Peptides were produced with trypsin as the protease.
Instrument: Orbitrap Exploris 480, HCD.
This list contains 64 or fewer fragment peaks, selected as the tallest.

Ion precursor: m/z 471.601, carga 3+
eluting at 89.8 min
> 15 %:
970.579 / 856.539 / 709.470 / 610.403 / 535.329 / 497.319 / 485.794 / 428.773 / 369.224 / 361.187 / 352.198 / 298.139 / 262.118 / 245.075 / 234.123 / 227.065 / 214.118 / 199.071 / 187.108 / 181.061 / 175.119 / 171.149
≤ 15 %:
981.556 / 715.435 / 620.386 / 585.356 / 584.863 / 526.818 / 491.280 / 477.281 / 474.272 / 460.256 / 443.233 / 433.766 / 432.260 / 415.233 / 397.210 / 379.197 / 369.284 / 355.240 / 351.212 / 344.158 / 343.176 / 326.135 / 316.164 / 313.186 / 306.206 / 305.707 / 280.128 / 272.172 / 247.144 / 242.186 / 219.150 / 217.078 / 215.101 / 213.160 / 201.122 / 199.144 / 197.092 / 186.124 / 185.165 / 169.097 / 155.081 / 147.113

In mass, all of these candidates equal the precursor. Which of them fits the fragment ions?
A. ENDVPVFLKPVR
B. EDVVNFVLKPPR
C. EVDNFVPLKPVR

It is B, EDVVNFVLKPPR. The counts of b and y ions that match are 3 for A, 15 for B and 5 for C.

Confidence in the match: almost certain
Ion assignments:
* 369.224 = y3
* 610.403 = y5
* 361.187 = int. VNF
* 497.319 = y4
* 709.470 = y6
* 485.794 = y8^2+
* 214.118 = int. VN
* 234.123 = int. NF-28
* 535.329 = y9^2+
* 262.118 = int. NF
* 428.773 = y7^2+
* 856.539 = y7
* 175.119 = y1
* 227.065 = b2-18
* 187.108 = int. DV-28
* 171.149 = int. VV-28
* 970.579 = y8
* 245.075 = b2
* 352.198 = y3-17
* 355.240 = y6^2+
* 219.150 = int. FV-28
* 313.186 = int. VVN
* 242.186 = int. LK
* 460.256 = int. VVNF
* 217.078 = a2
* 215.101 = int. DV
* 247.144 = int. FV
* 272.172 = y2
* 477.281 = y8-17^2+
* 199.144 = int. VV
* 474.272 = int. NFVL
* 351.212 = y3-18
* 326.135 = b3-18
* 185.165 = int. VL-28
* 213.160 = int. VL
* 526.818 = y9-17^2+
* 584.863 = y10^2+
* 305.707 = y5^2+
* 186.124 = int. VN-28